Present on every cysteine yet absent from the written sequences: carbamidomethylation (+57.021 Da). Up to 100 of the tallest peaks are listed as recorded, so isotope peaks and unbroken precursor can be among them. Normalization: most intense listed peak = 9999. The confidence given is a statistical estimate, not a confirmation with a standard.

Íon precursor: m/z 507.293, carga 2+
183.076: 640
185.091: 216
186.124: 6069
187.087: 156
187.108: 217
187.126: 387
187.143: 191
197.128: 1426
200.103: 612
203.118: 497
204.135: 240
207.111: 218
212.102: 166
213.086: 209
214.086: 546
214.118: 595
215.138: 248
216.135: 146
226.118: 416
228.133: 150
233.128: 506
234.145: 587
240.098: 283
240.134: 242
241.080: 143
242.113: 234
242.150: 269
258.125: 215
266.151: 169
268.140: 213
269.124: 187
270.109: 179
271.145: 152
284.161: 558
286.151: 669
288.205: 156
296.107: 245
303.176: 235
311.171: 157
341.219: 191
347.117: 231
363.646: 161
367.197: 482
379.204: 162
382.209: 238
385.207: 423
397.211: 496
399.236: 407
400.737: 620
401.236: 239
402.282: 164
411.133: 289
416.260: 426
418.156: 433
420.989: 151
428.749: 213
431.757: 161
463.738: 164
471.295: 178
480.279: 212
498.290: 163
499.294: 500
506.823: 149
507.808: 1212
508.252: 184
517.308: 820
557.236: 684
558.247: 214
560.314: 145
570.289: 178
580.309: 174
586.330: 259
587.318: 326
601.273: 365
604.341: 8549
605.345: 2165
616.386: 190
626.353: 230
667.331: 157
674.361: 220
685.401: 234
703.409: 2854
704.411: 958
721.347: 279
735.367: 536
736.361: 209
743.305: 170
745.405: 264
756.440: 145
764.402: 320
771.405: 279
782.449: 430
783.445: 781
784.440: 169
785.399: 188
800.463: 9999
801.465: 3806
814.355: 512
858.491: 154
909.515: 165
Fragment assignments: y2 = 303.176, y3 = 416.260, y4 = 517.308, y5 = 604.341, y6 = 703.409, y7 = 800.463, y7 2+ = 400.737, b2 = 214.118, b3 = 311.171, y2-NH3 = 286.151, y3-NH3 = 399.236, y4-H2O = 499.294, y5-H2O = 586.330, y5-NH3 = 587.318, y6-H2O = 685.401, y7-H2O = 782.449, b6-H2O = 580.309, a2 = 186.124, parent-H2O 2+ = 498.290, internal-VS = 187.108, internal-TL-CO = 187.143, internal-VP = 197.128, internal-TL = 215.138, internal-LQ = 242.150, internal-PVS-H2O = 266.151, internal-PVS = 284.161, internal-PVST = 385.207, internal-VSTL = 401.236, internal-PVSTLQ = 626.353, a2 isotope = 187.126, y5 isotope = 605.345, y6 isotope = 704.411, y7 isotope = 801.465
Proposed peptide: NVPVSTLQR
Est. probability: 0.99
Calculated mass: 1012.5665 Da
Share of listed intensity explained: 70%
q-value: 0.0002

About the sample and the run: Digestion of the proteins employed trypsin. Note that the data were acquired on Q Exactive with HCD fragmentation.